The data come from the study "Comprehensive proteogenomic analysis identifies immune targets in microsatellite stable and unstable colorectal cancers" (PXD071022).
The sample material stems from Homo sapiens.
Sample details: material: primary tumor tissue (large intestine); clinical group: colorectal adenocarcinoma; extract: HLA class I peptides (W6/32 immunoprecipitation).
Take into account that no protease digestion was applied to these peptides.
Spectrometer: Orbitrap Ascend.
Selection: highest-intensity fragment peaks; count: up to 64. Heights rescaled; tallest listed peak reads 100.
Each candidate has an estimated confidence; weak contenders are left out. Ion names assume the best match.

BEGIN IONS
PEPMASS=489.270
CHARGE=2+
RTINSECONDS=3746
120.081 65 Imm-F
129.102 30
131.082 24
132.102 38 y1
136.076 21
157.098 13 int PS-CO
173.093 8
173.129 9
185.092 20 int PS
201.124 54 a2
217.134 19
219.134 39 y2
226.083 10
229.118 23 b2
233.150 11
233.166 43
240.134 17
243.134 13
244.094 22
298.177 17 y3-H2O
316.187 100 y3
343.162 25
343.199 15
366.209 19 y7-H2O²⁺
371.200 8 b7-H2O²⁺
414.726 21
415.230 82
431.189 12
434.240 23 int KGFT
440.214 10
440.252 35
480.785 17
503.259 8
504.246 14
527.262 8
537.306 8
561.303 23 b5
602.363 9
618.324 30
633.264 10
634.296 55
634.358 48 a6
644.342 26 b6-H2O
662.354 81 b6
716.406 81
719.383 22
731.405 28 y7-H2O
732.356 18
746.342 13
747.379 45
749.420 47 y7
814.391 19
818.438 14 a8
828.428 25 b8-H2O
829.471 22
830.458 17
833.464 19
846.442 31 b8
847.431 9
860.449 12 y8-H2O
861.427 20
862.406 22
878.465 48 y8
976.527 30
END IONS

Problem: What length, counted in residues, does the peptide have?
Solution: 9 amino acid residues.

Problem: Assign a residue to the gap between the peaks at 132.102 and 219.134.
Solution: The gap comes to 87.032. The residue that fits is serine (S), residue mass 87.032.

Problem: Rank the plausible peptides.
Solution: {"VEKGFTPSL": "confident, 99%"}

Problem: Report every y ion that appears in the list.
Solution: y1, y2, y3, y7 and y8.

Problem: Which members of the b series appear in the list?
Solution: b2, b5, b6 and b8.

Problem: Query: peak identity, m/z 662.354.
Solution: m/z 662.354: b6, the first 6 residues (VEKGFT), charge 1+.